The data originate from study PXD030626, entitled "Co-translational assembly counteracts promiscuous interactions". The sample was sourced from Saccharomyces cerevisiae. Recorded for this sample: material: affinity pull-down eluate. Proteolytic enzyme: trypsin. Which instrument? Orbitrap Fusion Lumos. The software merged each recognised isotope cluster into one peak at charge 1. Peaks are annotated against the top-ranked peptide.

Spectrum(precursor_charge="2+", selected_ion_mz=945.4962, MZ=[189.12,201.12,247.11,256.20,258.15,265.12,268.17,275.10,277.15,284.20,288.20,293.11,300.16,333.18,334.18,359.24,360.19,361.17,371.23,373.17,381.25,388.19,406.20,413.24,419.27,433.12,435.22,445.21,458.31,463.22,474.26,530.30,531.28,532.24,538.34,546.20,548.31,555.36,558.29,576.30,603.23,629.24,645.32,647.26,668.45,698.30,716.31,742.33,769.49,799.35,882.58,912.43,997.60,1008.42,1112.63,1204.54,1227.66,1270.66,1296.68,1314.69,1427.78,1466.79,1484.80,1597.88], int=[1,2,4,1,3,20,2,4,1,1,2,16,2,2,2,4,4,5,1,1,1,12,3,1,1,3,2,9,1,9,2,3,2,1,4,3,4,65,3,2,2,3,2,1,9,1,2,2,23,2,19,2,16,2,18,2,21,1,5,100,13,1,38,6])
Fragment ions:
- 201.12: IS internal
- 258.15: GIS internal
- 265.12: a2+
- 268.17: PVA internal
- 275.10: b2-H2O+
- 277.15: YL internal
- 284.20: LGI internal
- 288.20: y2+
- 293.11: b2+
- 334.18: YLG internal
- 359.24: y3+
- 371.23: LGIS internal
- 373.17: GISD internal
- 381.25: IPVA internal
- 388.19: b3-H2O+
- 406.20: b3+
- 433.12: SDDD internal
- 435.22: a4+
- 445.21: b4-H2O+
- 458.31: y4+
- 463.22: b4+
- 538.34: y5-NH3+
- 548.31: y10-NH3++
- 555.36: y5+
- 558.29: b5-H2O+
- 576.30: b5+
- 645.32: b6-H2O+
- 668.45: y6+
- 769.49: y7+
- 882.58: y8+
- 997.60: y9+
- 1008.42: b9+
- 1112.63: y10+
- 1204.54: b11-H2O+
- 1227.66: y11+
- 1296.68: y12-H2O+
- 1314.69: y12+
- 1427.78: y13+
- 1466.79: y14-H2O+
- 1484.80: y14+
- 1597.88: y15+
Peptide: EYLGISDDDITIPVALR
Reliability: confident, 99%
Mods: none | Chemical formula: C84H136N20O29 | Monoisotopic mass: 1888.9782 Da | Explained intensity: 90% | Source protein: Transcriptional regulatory protein RXT2 (RXT2, P38255) | Protein's organism: Saccharomyces cerevisiae | Neutral mass: 1888.978 Da